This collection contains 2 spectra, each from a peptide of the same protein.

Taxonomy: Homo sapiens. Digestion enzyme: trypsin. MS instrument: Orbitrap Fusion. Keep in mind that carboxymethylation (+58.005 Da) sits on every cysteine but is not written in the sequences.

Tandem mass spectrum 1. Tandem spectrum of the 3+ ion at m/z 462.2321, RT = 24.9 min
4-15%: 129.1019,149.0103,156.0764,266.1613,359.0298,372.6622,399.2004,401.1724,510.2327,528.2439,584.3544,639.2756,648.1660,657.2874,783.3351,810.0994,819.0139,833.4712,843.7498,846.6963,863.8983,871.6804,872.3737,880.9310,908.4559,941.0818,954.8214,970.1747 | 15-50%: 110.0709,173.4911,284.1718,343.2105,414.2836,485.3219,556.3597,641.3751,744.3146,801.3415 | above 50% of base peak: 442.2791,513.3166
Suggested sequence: RVSVAAGSEEDHK
Chance of being right: 99%
Annotated peaks: imm(H) = 110.0709 | y1-H2O = 129.1019 | y2-H2O = 266.1613 | y2 = 284.1718 | b3 = 343.2105 | y6++ = 372.6622 | y3 = 399.2004 | y7++ = 401.1724 | a4 = 414.2836 | b4 = 442.2791 | a5 = 485.3219 | y4-H2O = 510.2327 | b5 = 513.3166 | y4 = 528.2439 | a6 = 556.3597 | b6 = 584.3544 | y5-H2O = 639.2756 | b7 = 641.3751 | y5 = 657.2874 | y6 = 744.3146 | y7-H2O = 783.3351 | y7 = 801.3415 | y8 = 872.3737

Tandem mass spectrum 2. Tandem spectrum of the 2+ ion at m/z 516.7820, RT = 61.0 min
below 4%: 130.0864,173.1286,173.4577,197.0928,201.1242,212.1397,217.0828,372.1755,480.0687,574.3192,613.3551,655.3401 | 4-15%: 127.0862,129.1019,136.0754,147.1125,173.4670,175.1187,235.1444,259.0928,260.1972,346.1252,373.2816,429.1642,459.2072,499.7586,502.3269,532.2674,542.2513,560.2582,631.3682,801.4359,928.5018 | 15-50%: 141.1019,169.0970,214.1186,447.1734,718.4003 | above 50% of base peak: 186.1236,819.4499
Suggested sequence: NVTSEEILK
Chance of being right: 99%
Annotated peaks: y1-H2O = 129.1019 | y1-NH3 = 130.0864 | y1 = 147.1125 | int(VT-CO) = 173.1286 | a2 = 186.1236 | b2-NH3 = 197.0928 | int(VT) = 201.1242 | b2 = 214.1186 | int(SE) = 217.0828 | int(EE) = 259.0928 | y2 = 260.1972 | int(SEE) = 346.1252 | int(EEI) = 372.1755 | y3 = 373.2816 | int(TSEE) = 447.1734 | int(SEEI) = 459.2072 | y4 = 502.3269 | y5-H2O = 613.3551 | y5 = 631.3682 | y6 = 718.4003 | y7-H2O = 801.4359 | y7 = 819.4499

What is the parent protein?
DNA-directed RNA polymerase I subunit RPA49 (POLR1E, Q9GZS1).

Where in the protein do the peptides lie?
NVTSEEILK (237-245), RVSVAAGSEEDHK (383-395).

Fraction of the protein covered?
5%, that is 22 of 419 residues.